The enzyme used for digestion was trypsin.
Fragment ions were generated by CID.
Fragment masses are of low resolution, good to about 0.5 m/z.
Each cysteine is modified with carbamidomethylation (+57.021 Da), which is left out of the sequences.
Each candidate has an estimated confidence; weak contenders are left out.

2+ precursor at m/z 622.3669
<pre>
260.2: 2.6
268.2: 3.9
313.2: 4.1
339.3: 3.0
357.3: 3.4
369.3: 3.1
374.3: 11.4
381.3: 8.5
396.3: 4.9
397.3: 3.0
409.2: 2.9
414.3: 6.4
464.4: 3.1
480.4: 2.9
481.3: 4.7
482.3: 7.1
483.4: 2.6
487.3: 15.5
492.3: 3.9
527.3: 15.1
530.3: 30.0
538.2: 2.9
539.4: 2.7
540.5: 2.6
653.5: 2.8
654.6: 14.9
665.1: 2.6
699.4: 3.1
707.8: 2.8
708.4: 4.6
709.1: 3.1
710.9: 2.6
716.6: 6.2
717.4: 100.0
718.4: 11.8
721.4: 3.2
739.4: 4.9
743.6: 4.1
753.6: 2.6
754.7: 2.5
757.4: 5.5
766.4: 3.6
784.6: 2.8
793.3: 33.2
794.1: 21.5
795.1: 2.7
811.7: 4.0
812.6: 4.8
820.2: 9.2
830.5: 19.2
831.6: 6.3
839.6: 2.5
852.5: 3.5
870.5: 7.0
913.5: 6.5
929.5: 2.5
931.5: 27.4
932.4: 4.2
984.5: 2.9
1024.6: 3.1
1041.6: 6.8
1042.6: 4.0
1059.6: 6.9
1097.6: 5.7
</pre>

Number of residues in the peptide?
Residues: 11.

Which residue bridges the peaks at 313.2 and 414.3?
Gap 101.1: threonine (T), residue mass 101.0.

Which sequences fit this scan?
ALQTLTELNLK
Estimated probability: 99%
Alternatives: none close

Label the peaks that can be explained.
260.2 y2+ +LK; 374.3 y3+ +N; 487.3 y4+ +L; 717.4 y6+ +TE; 830.5 y7+ +L; 931.5 y8+ +T; 1059.6 y9+ +Q; 530.3 y9++; 313.2 b3+ +ALQ; 414.3 b4+ +T; 527.3 b5+ +L; 757.4 b7+ +TE; 870.5 b8+ +L; 984.5 b9+ +N; 1097.6 b10+ +L; 357.3 y3-NH3+; 699.4 y6-H2O+; 812.6 y7-H2O+; 913.5 y8-H2O+; 1041.6 y9-H2O+; 396.3 b4-H2O+; 739.4 b7-H2O+; 852.5 b8-H2O+; 718.4 y6+ 13C; 831.6 y7+ 13C; 932.4 y8+ 13C

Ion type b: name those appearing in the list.
b3, b4, b5, b7, b8, b9 and b10.

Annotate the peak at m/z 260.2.
m/z 260.2 corresponds to y2+, i.e. the last 2 residues (LK), charge 1+.

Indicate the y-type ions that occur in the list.
y2, y3, y4, y6, y7, y8 and y9.